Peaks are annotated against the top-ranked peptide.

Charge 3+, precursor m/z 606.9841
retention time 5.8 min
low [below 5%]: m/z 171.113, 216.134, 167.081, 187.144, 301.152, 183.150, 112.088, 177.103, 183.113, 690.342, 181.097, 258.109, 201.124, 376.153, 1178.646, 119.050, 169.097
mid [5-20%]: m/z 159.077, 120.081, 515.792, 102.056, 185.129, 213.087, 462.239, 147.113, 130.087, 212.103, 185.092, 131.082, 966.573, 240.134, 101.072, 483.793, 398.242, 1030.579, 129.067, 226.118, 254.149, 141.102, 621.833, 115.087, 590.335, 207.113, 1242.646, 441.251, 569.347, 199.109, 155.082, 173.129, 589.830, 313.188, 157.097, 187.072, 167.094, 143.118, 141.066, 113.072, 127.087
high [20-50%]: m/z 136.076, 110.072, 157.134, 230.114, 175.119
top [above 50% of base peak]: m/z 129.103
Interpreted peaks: [(147.113, "y1 +K"), (462.239, "y4 +PM[Oxidation]A"), (590.335, "y5 +K"), (1030.579, "y9"), (515.792, "y9^2+"), (1242.646, "y11 +PD"), (621.833, "y11^2+"), (185.129, "b2 +LA"), (129.103, "y1-H2O"), (130.087, "y1-NH3"), (201.124, "y2-NH3"), (398.242, "y4-CH4SO"), (966.573, "y9-CH4SO"), (483.793, "y9-CH4SO^2+"), (589.830, "y11-CH4SO^2+"), (254.149, "b3-H2O"), (157.134, "a2"), (212.103, "internal ASA-H2O"), (230.114, "internal ASA"), (301.152, "internal ASAA"), (313.188, "internal PSK"), (376.153, "internal YPD"), (441.251, "internal PSKQ"), (101.072, "Imm-Q"), (136.076, "Imm-Y")]
Potential peptides:
* LASAAYPDPSKQKPM[Oxidation]AK [fairly high, 90%]
Mods: oxidation on M15 | Formula: C80H131N21O25S | Theoretical neutral mass: 1817.9346 Da | Mass error: -2.3 ppm | Share of listed intensity explained: 55% | Cleavages seen: 6 of 16 | Taxon: Homo sapiens

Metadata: The sample derives from Homo sapiens. Sample details: strain: HUVEC (primary human umbilical vein endothelial cells); material: endothelial cells; extract: cytoplasmic protein fraction; treatment: untreated control; method: Q Exactive, data-dependent acquisition, label-free. Protease: trypsin. The fragmentation method was HCD.